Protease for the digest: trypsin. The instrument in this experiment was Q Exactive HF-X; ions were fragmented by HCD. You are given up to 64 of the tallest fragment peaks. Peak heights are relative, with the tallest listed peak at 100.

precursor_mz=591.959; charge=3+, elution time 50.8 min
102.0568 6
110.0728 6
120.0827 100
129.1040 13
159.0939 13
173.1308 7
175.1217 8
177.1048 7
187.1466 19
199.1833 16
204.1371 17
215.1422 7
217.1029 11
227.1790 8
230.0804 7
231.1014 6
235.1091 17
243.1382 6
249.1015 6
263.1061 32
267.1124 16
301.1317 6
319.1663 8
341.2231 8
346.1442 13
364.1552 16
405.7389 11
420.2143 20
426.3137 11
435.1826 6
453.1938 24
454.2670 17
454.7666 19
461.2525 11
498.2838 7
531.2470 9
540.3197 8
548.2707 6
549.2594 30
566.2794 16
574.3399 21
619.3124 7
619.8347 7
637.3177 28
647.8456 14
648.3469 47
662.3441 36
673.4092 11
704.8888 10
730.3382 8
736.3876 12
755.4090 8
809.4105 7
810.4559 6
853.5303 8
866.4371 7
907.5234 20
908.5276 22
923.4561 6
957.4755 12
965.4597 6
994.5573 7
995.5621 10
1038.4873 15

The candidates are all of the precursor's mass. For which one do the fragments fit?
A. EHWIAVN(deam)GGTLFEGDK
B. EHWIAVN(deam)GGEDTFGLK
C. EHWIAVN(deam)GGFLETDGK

C, EHWIAVN(deam)GGFLETDGK. Matched b and y ions: 11 for A, 10 for B and 15 for C.

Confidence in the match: 0.99
Matched peaks: 120.0827: immonium F; 662.3441: y6; 549.2594: y5; 637.3177: b5; 453.1938: b3; 420.2143: y4; 204.1371: y2; 267.1124: b2; 566.2794: b4; 1038.4873: y10; 159.0939: immonium W; 129.1040: y1-H2O; 736.3876: b6; 531.2470: y5-H2O; 319.1663: y3; 619.3124: b5-H2O; 866.4371: y8; 230.0804: N(deam)GG internal; 215.1422: LE-CO internal; 809.4105: y7; 965.4597: b9; 243.1382: LE internal; 923.4561: y9; 548.2707: b4-H2O; 102.0568: a1; 435.1826: b3-H2O; 231.1014: ET internal; 110.0728: immonium H; 249.1015: b2-H2O